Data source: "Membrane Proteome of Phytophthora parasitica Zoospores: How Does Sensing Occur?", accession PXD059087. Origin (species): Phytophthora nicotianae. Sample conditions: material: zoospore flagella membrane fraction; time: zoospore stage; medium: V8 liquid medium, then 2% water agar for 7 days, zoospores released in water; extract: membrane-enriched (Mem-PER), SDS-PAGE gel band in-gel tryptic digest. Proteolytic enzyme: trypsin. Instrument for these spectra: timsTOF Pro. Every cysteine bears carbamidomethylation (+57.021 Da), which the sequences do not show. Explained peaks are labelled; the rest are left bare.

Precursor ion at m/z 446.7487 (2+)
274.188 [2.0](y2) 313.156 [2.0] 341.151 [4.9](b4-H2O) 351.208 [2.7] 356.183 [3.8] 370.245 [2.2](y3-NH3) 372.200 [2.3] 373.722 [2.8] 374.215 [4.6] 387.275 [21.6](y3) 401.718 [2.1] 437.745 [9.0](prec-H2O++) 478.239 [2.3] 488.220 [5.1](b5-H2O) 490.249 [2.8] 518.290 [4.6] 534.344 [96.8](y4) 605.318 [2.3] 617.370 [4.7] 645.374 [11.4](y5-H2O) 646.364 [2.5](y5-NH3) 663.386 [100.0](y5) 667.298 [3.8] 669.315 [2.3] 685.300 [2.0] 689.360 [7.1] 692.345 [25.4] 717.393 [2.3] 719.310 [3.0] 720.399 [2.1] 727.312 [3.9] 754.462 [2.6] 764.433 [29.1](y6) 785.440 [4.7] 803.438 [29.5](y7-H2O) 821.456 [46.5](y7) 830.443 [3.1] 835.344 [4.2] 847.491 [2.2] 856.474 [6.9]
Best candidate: AGTEFLVR
P(correct): 99%
Chemical formula: C40H65N11O12
Theoretical neutral mass: 891.4814 Da
Precursor mass error: +1.6 ppm
Matched intensity: 76%
Backbone bonds with an ion: 6 of 7
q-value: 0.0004
Neutral mass: 891.483 Da
Residues whose order the peaks leave open: V7-R8